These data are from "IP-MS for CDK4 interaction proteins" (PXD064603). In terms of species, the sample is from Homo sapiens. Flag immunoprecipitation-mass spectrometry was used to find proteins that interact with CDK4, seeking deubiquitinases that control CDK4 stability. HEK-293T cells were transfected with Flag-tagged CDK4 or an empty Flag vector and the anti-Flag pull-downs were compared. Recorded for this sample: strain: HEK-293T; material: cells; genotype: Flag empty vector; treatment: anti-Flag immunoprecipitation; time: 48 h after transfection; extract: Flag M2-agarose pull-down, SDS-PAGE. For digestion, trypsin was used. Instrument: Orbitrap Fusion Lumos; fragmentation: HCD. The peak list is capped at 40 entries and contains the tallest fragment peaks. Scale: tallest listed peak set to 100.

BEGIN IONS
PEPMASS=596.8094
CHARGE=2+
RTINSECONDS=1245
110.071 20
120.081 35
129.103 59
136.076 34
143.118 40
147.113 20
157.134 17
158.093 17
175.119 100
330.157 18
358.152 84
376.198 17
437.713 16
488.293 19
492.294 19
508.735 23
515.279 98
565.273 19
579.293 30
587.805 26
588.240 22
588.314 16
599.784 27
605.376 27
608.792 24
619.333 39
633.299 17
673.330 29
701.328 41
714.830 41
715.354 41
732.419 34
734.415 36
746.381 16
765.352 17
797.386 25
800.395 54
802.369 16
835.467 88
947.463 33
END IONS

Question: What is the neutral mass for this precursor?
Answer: Result 1191.604 Da; calc: (m/z − 1.00728) × 2.

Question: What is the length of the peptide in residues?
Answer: 9 amino acid residues.

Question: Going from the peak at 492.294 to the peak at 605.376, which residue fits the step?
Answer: Gap: 113.082 | Match: leucine or isoleucine (L/I) | Residue mass: 113.084

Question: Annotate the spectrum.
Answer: y1 +R = 175.12 | y4 +VFA = 492.29 | y5 +I = 605.38 | y6 +E = 734.42 | y7 +T = 835.47 | y8²⁺ +H(+57.02) = 515.28 | b2 +YH(+57.02) = 358.15 | b4 +TE = 588.24 | b5 +I = 701.33 | b6 +V = 800.40 | b7 +F = 947.46 | y1-NH3 = 158.09 | y3-NH3 = 376.20 | a2 = 330.16 | a5 = 673.33 | precursor-H2O²⁺ = 587.81 | immonium H = 110.07 | immonium F = 120.08 | immonium Y = 136.08

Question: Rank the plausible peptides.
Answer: YH(+57.02)TEIVFAR
Posterior probability: 90%

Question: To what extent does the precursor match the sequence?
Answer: Expected m/z 596.8091; deviation +0.5 ppm.